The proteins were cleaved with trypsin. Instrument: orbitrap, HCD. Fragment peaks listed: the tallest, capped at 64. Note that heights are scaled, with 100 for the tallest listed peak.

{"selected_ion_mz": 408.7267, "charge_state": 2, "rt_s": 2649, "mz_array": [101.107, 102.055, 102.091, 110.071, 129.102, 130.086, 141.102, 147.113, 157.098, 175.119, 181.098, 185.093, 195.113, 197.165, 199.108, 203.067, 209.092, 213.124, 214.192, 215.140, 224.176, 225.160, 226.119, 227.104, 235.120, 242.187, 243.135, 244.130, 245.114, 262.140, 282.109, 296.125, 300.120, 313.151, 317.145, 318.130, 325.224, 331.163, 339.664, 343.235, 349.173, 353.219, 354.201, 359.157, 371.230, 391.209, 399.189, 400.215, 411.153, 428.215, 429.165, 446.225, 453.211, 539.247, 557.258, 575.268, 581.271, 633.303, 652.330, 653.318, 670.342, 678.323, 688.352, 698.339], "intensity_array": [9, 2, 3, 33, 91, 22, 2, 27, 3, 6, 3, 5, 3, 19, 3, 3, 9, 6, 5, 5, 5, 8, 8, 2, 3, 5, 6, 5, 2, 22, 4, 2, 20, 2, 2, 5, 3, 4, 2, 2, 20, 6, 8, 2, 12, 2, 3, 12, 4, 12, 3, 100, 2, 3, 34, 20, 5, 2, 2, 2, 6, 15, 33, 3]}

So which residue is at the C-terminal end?
K, that is, lysine.

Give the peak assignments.
mz,ion
446.225,y4
129.102,y1-H2O
557.258,y5-H2O
688.352,y6
147.113,y1
130.086,y1-NH3
262.140,y2
575.268,y5
349.173,y3
300.120,internal PSD
400.215,precursor-NH3++
428.215,y4-H2O
371.230,b3
101.107,a1
209.092,internal EP-H2O
225.160,b2-NH3
354.201,b3-NH3
353.219,b3-H2O
670.342,b6
243.135,internal LE
242.187,b2
224.176,b2-H2O
214.192,a2
244.130,y2-H2O
215.140,internal LE-CO
185.093,internal PS
331.163,y3-H2O
282.109,internal PSD-H2O
199.108,internal EP-CO
203.067,internal SD
429.165,internal EPSD
157.098,internal PS-CO
653.318,b6-NH3
652.330,b6-H2O
227.104,internal EP
343.235,a3
245.114,y2-NH3
102.055,imm. E

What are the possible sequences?
KLEPSDK - 99%

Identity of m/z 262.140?
mz=262.140; ion=y2; description=the last 2 residues (DK), charge 1+

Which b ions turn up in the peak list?
b2, b3 and b6.

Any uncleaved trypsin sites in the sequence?
1 left uncut: after K1.

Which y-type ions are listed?
y1, y2, y3, y4, y5 and y6.